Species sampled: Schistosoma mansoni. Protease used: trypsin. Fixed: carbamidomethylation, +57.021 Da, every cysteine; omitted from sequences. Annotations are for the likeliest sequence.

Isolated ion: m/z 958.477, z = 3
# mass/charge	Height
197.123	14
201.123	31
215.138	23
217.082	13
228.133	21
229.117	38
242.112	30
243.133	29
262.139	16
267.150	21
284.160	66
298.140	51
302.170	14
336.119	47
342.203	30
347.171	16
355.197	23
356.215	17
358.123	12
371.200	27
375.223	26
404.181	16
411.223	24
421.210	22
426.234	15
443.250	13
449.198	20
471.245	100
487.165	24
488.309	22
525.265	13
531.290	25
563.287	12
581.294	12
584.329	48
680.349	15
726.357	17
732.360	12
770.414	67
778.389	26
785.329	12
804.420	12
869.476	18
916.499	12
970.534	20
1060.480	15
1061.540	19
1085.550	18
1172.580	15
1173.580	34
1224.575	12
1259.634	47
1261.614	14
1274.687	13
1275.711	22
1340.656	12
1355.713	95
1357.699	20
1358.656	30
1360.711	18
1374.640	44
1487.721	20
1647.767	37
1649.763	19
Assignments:
- y3 +HSK, 371.200
- y7, 770.414
- y8 +V, 869.476
- y9 +T, 970.534
- y10 +D, 1085.550
- y11 +S, 1172.580
- y12 +S, 1259.634
- y13 +D, 1374.640
- y14 +L, 1487.721
- y15 +C, 1647.767
- b2 +LS, 201.123
- b3 +T, 302.170
- y8-H2O 2+, 426.234
- b3-H2O, 284.160
- b7-NH3, 680.349
- int(PAE), 298.140
- int(PAEL), 411.223
Suggested sequence: LSTINPAELSTVCLDSSDTVGQTLHSK [good, 90%]
Modified residues: only the fixed ones; Elemental formula: C120H201N33O46S; Calculated monoisotopic mass: 2872.4124 Da; Bonds covered: 12 of 26; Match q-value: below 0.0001; From protein: Putative dynactin subunit (A0A3Q0KGS9); Taxon: Schistosoma mansoni; Measured neutral mass: 2872.409 Da; Residues the ladder does not order: L1-S2, I4-V12, G21-L24, H25-K27